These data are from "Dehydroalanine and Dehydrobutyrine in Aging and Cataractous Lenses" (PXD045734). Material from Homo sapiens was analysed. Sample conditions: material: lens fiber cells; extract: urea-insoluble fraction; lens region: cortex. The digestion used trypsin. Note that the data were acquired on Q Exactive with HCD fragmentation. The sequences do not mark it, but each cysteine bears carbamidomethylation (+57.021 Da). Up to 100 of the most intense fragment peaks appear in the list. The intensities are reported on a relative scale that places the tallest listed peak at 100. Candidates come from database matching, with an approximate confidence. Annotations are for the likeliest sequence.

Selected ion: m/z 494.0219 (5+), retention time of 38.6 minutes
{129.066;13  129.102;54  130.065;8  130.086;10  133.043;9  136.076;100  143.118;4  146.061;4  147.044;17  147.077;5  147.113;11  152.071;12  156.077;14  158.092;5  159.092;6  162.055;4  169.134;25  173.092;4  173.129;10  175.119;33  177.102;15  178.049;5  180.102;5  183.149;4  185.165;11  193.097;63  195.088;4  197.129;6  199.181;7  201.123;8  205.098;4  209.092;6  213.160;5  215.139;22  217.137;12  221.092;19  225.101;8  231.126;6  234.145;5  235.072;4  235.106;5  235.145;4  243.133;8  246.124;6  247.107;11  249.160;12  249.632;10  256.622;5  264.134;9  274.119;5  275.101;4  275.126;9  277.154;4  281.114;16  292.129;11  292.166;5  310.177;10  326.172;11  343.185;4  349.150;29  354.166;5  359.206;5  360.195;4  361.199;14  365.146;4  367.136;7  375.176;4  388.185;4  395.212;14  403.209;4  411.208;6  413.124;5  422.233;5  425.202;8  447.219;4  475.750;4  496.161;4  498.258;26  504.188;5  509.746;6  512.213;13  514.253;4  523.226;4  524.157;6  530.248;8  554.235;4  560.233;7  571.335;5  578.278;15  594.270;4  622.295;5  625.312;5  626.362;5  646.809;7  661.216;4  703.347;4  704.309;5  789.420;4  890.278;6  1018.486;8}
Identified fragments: none
Best hit: unassigned
Precursor neutral mass: 2465.073 Da